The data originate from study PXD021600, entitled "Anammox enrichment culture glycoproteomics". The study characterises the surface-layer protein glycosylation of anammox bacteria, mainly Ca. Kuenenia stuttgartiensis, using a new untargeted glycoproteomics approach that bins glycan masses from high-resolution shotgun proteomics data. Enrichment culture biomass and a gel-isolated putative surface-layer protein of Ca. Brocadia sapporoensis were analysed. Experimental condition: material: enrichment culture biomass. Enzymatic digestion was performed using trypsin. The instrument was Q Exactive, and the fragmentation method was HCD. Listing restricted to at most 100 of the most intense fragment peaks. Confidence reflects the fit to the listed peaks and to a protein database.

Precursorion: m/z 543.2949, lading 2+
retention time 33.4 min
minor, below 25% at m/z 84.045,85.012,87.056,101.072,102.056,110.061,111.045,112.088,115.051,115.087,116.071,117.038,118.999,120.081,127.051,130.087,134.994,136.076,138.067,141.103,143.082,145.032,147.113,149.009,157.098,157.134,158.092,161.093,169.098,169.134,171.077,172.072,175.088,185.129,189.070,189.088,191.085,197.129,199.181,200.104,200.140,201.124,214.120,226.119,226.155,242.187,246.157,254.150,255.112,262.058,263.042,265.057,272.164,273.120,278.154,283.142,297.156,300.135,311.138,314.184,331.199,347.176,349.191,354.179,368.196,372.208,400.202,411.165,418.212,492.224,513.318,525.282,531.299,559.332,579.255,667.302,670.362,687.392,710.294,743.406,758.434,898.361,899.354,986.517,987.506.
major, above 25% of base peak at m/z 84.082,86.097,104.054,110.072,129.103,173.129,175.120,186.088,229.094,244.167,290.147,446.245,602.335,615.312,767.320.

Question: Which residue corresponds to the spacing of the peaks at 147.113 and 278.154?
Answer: Gap 131.041: methionine (M), residue mass 131.040.

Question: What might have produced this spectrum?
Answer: VGGNAQIPAMK
Reliability: confident

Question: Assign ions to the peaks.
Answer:
| m/z | ion |
|---|---|
| 84.045 | Q-17 immonium |
| 84.082 | K-17 immonium |
| 86.097 | L/I immonium |
| 87.056 | N immonium |
| 101.072 | Q immonium |
| 104.054 | M immonium |
| 129.103 | a2 |
| 130.087 | y1-17 |
| 147.113 | y1 |
| 157.098 | b2 |
| 214.120 | b3 |
| 229.094 | GGN internal |
| 278.154 | y2 |
| 311.138 | b4-17 |
| 349.191 | y3 |
| 446.245 | y4 |
| 559.332 | y5 |
| 670.362 | y6-17 |
| 687.392 | y6 |
| 758.434 | y7 |
| 986.517 | y10 |

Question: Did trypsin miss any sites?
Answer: No, none.